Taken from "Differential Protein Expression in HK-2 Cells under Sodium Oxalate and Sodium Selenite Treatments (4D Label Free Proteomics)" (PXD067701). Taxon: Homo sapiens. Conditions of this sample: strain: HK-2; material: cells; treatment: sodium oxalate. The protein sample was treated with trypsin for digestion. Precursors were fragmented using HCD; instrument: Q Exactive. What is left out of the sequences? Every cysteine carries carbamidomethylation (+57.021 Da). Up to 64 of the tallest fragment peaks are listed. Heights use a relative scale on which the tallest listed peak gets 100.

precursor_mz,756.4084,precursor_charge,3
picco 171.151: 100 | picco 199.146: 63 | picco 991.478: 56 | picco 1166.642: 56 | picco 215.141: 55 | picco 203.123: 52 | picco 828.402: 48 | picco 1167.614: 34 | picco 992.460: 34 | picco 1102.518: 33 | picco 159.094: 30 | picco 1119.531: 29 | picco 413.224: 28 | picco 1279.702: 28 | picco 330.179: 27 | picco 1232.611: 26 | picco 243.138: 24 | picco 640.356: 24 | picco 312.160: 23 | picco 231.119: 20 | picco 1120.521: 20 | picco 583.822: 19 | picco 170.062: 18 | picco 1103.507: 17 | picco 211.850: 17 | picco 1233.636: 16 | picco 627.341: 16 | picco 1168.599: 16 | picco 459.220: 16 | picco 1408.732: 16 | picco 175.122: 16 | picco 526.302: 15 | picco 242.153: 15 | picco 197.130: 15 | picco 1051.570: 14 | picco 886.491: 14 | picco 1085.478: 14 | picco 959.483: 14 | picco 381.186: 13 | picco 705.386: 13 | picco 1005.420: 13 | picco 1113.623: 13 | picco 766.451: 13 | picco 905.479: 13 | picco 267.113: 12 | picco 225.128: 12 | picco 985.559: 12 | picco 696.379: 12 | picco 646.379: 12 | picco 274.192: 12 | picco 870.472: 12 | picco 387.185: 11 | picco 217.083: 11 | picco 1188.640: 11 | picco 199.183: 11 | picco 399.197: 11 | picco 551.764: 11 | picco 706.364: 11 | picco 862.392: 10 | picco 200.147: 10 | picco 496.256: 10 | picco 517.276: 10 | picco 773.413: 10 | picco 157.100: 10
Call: ELSSIDTLEIN[+0.9840]GDIHLLEVR
Match confidence: probable
Modified residues: deamidation on N11 | Molecular formula: C98H163N25O36 | Calculated mass: 2266.1693 Da | Error: +15.0 ppm | Matched intensity: 25% | Cleavages seen: 8 of 19 | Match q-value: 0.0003 | Protein match: Galectin-8 (LGALS8, O00214) | Residues: 296-315 | Order taken from the database: E1-L2, S3-L8, G12-I14, H15-E18
Peak annotations: y1 (175.122) | a2 (215.141) | b2-H2O (225.128) | b2 (243.138) | y2 (274.192) | b3-H2O (312.160) | b4-H2O (399.197) | y9++ (526.302) | y10++ (583.822) | y11++ (640.356) | y12-NH3++ (696.379) | y6 (766.451) | y9 (1051.570) | y10 (1166.642) | y11 (1279.702) | y12 (1408.732)